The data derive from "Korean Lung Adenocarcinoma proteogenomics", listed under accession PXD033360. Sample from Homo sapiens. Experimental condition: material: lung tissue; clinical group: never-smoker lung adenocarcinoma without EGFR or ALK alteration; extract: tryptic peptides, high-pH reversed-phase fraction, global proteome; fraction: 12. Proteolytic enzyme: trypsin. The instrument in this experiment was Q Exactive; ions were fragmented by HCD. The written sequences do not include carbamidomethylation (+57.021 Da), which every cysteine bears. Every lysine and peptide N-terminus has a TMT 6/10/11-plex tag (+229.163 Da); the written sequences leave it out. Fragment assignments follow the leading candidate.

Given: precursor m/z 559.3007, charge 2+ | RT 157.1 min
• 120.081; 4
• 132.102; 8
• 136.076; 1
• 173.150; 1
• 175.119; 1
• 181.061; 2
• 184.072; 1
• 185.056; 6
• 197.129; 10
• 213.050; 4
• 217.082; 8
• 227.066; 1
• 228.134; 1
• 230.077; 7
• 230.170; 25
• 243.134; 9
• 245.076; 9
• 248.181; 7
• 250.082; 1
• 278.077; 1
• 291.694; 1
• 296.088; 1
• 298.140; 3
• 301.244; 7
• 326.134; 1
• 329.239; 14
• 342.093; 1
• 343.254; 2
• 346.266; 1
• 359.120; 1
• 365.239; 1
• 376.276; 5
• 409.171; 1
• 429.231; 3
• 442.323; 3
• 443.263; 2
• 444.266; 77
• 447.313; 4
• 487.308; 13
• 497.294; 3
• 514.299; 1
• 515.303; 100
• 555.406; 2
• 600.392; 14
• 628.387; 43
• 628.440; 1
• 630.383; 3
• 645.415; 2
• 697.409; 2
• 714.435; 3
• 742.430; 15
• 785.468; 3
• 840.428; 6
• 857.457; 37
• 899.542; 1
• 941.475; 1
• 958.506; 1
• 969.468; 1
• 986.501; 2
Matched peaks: 132.102: y1, 329.239: b1, 444.266: b2, 515.303: b3, 628.387: b4, 742.430: b5, 857.457: b6, 986.501: b7, 243.134: y2-18, 497.294: b3-18, 840.428: b6-17, 969.468: b7-17, 301.244: a1, 487.308: a3, 600.392: a4, 714.435: a5, 958.506: a7, 217.082: internal-DE-28, 227.066: internal-DE-18, 228.134: internal-LN, 230.077: internal-ND, 245.076: internal-DE, 359.120: internal-NDE, 230.170: tag ion
Best match: VDALNDEI
Conf.: 0.99
Lower-ranked matches: none
Molecular formula: C45[13C]4H81N10[15N]O18; Calculated monoisotopic mass: 1116.5866 Da; Bond coverage: 7 of 7; Cleavage: one end was not made by the enzyme; Stretches of unproven order: none